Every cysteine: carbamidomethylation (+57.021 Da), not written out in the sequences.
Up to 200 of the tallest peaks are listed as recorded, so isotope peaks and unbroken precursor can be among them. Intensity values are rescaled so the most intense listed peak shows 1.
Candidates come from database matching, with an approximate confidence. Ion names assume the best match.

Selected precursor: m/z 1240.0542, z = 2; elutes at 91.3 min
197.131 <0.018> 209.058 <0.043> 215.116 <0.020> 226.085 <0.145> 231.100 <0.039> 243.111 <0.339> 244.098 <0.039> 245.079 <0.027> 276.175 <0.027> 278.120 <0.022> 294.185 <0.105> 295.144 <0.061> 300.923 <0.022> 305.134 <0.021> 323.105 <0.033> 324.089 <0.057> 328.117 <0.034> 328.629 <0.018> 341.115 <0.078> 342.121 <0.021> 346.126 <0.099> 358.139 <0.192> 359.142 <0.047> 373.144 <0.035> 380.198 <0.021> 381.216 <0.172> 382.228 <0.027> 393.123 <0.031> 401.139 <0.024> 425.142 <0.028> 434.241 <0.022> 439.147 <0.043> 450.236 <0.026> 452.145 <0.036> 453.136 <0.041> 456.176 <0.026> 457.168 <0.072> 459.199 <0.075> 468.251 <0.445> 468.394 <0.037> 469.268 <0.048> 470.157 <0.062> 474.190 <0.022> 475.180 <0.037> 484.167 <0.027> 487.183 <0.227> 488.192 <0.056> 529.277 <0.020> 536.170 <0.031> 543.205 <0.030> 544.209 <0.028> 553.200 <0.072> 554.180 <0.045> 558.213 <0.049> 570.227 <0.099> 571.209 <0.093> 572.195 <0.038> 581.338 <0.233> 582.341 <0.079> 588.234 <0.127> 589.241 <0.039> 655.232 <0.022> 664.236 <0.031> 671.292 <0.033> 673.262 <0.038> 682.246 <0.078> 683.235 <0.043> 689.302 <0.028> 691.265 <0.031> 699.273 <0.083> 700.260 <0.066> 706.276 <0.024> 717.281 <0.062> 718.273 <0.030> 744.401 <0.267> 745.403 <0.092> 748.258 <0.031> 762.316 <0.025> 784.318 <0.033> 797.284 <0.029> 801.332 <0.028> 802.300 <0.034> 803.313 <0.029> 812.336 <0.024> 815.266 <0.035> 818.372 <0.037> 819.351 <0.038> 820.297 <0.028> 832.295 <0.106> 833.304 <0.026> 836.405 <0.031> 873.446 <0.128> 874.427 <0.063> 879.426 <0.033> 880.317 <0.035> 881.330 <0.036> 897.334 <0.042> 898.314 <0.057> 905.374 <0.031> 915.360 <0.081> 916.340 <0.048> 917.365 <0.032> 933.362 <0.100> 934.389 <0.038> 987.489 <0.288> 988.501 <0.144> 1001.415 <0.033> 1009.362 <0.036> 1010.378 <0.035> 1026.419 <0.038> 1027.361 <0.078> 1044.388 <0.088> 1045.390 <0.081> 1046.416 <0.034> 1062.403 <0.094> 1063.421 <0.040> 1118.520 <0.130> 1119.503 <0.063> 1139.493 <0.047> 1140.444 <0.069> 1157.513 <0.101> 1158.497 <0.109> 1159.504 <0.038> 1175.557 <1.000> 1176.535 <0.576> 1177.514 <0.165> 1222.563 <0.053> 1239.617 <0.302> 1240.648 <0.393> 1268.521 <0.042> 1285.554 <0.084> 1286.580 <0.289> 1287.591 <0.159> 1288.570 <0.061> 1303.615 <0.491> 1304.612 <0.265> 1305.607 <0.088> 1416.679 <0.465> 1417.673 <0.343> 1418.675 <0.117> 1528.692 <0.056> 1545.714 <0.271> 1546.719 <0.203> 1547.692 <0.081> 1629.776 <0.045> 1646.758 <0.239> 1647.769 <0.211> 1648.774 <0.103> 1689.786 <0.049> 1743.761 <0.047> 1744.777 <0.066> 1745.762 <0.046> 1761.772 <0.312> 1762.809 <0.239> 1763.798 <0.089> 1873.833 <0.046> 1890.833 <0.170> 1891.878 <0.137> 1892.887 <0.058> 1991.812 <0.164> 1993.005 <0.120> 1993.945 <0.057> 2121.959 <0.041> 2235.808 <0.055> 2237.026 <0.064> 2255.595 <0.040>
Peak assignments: 294.185 [y2 +FK], 381.216 [y3 +S], 468.251 [y4 +S], 581.338 [y5 +L], 744.401 [y6 +Y], 873.446 [y7 +E], 987.489 [y8 +N], 1118.520 [y9 +M], 1175.557 [y10 +G], 1303.615 [y11 +Q], 1416.679 [y12 +L], 1545.714 [y13 +E], 1646.758 [y14 +T], 1890.833 [y16 +ED], 243.111 [b2 +NQ], 358.139 [b3 +D], 487.183 [b4 +E], 588.234 [b5 +T], 717.281 [b6 +E], 832.295 [b7 +D], 933.362 [b8 +T], 1062.403 [b9 +E], 276.175 [y2-18], 450.236 [y4-18], 1286.580 [y11-17], 1528.692 [y13-17], 1629.776 [y14-17], 1744.777 [y15-17], 1873.833 [y16-17], 226.085 [b2-17], 341.115 [b3-17], 470.157 [b4-17], 570.227 [b5-18], 571.209 [b5-17], 699.273 [b6-18], 700.260 [b6-17], 815.266 [b7-17], 915.360 [b8-18], 916.340 [b8-17], 1044.388 [b9-18], 1285.554 [b11-18], 215.116 [a2], 231.100 [int. ET], 245.079 [int. DE], 328.117 [int. DET-18], 346.126 [int. DET], 474.190 [int. QDET], 342.121 [b3-17+i], 359.142 [b3+i], 582.341 [y5+i], 589.241 [b5+i], 745.403 [y6+i], 833.304 [b7+i], 988.501 [y8+i], 1045.390 [b9-18+i], 1287.591 [y11-17+i], 1304.612 [y11+i], 1305.607 [y11+2i], 1417.673 [y12+i], 1418.675 [y12+2i], 1546.719 [y13+i], 1647.769 [y14+i], 1648.774 [y14+2i]
Ranking:
- NQDETEDTELQGMNEYLSSFK via the M+1 peak (0.90)
Mods: none | Calculated mass: 2477.0540 Da | Explained intensity: 60% | Bonds covered: 18 of 20 | Observed mass: 2478.094 Da (M+1 peak) | Stretches of unproven order: N1-Q2, F20-K21

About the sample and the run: Sample source (organism): Homo sapiens. Experimental condition: strain: HK-2; material: cells; treatment: sodium oxalate. Peptides were produced with trypsin as the protease. The instrument was Q Exactive, and the fragmentation method was HCD.